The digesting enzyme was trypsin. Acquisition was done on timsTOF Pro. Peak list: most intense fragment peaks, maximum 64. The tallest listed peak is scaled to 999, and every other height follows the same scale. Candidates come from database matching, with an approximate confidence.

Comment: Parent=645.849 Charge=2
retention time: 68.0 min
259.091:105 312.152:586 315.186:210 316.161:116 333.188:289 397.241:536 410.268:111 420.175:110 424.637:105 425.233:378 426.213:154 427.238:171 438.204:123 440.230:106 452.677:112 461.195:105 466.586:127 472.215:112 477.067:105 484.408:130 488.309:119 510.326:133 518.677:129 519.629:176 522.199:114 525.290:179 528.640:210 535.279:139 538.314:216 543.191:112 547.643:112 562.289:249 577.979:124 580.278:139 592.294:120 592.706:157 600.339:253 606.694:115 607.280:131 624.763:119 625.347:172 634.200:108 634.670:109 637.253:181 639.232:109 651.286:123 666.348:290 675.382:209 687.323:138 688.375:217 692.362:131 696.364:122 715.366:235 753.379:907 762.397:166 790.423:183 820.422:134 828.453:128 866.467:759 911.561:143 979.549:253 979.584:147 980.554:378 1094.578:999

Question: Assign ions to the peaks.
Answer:
* 1094.578 = y9
* 753.379 = y6
* 866.467 = y7
* 312.152 = b3
* 397.241 = a4
* 425.233 = b4
* 666.348 = y5
* 333.188 = y2
* 979.549 = y8
* 538.314 = b5
* 625.347 = b6
* 510.326 = a5
* 316.161 = y2-NH3

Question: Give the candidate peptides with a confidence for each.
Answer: PVDILSYVAWK [confident]